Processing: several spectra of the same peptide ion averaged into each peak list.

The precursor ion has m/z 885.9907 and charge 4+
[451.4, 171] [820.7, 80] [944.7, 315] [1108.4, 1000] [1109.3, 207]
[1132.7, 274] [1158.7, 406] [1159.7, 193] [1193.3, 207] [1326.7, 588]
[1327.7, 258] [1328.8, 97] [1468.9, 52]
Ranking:
1. [iTRAQ8plex]-VTTPAPADTPAPAPAEIPAPAPAPTPADVTK[iTRAQ8plex] [0.60]
2. something else [0.40]
Ions assigned: 451.4 y1 | 1108.4 y20^2 | 1132.7 y8 | 1158.7 b9 | 1159.7 b9 M+1 | 1326.7 b11 | 1327.7 b11 M+1 | 1468.9 y12

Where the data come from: Species of origin: Arabidopsis thaliana. Method used for fragmentation: CID. Fragment tolerance: 0.5 m/z.